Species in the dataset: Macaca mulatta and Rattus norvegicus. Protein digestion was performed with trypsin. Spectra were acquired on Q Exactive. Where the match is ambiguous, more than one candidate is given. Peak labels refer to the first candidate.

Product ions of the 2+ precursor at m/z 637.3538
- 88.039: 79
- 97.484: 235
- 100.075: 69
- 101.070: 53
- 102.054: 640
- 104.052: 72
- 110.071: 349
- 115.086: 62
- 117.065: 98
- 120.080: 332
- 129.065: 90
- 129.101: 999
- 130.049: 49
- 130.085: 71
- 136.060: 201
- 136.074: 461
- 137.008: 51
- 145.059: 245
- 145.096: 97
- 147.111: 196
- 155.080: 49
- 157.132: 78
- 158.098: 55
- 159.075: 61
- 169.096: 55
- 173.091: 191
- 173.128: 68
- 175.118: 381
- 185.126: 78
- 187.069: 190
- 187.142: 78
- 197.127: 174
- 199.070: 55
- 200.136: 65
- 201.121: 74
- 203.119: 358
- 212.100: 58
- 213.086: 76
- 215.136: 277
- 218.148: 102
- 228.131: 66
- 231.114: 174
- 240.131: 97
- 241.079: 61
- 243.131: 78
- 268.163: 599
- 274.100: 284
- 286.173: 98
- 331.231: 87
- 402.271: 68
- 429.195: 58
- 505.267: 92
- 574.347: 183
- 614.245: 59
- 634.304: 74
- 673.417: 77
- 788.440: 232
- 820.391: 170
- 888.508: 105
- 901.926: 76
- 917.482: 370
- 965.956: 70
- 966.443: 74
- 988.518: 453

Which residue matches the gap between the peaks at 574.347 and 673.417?
Measured gap 99.070 versus residue mass 99.068: a match to valine (V).

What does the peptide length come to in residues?
The peptide is 13 residues long.

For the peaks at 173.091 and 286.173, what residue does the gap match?
Here the gap is 113.082, a match for leucine or isoleucine (L/I) with its residue mass of 113.084.

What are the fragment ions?
mz,ion
88.039,D immonium
102.054,E immonium
129.101,y1-18
130.085,y1-17
145.096,a2
147.111,y1
155.080,b2-18
173.091,b2
200.136,y2-18
201.121,y2-17
218.148,y2
268.163,b3-18
286.173,b3
331.231,y3
402.271,y4
429.195,LAED internal
574.347,y6
673.417,y7
788.440,y8
917.482,y9
988.518,y10

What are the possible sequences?
ATLAEDVTAALAK
Confidence: 0.99

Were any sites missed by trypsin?
No.

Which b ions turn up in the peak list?
b2 and b3.

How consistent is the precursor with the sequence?
The theoretical m/z is 637.3535, which gives an error of +0.4 ppm.